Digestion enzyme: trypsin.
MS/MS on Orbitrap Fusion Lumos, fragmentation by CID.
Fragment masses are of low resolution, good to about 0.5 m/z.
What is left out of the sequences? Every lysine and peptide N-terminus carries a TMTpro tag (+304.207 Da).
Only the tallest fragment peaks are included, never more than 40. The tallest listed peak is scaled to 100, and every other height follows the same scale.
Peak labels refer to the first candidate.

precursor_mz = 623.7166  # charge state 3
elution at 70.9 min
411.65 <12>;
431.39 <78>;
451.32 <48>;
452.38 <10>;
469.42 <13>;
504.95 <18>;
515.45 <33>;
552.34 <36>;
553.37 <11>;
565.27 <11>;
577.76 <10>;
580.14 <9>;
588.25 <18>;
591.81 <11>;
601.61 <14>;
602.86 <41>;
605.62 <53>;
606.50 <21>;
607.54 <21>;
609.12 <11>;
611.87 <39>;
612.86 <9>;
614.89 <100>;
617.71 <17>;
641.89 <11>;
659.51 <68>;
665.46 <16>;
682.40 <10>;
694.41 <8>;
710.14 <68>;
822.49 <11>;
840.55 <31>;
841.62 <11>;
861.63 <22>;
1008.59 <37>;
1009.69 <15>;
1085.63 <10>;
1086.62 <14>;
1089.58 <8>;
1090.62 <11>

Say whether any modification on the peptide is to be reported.
No modifications to list.

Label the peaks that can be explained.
{"y1": 451.32, "y2": 552.34, "y3": 665.46, "y5": 861.63, "y5^2+": 431.39, "y7^2+": 515.45, "b3": 682.40, "b5": 840.55, "b6^2+": 469.42, "b7": 1008.59, "b7^2+": 504.95, "b9^2+": 602.86, "b10^2+": 659.51, "b11^2+": 710.14, "b5-H2O": 822.49, "precursor-H2O^3+": 617.71, "y1 iso1": 452.38, "b5 iso1": 841.62, "b7 iso1": 1009.69}

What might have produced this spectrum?
TLYSAPAPVITK (prob. 99%)

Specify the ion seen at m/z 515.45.
Assignment for m/z 515.45: y7^2+, i.e. the last 7 residues (PAPVITK), charge 2+.